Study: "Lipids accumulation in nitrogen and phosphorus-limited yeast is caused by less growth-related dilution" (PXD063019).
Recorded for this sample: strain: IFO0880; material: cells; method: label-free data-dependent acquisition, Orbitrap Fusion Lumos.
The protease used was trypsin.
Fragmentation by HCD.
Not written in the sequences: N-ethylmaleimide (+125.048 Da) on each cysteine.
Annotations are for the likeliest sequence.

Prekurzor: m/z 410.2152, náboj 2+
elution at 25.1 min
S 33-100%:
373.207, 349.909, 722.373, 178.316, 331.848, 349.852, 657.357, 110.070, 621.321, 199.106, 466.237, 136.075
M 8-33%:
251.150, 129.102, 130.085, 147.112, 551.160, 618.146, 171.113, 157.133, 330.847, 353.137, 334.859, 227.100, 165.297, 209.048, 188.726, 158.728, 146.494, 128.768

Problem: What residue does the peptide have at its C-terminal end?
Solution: Residue: lysine (K).

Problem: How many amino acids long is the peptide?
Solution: Length: 7 residues.

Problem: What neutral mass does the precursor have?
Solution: Evaluating 2 × (m/z − 1.00728) gives 818.416 Da.

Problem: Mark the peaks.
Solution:
m/z 147.11: y1 +K
m/z 373.21: y3 +PE
m/z 621.32: y5 +FT
m/z 722.37: y6 +T
m/z 199.11: b2 +PT
m/z 129.10: y1-H2O
m/z 130.09: y1-NH3
m/z 171.11: a2

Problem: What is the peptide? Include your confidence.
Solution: PTFTPEK
Assignment confidence: 0.90

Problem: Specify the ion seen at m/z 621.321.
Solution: The peak at m/z 621.321 is y5: the last 5 residues (FTPEK), charge 1+.

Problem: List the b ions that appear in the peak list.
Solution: b2.

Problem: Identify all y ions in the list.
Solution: y1, y3, y5 and y6.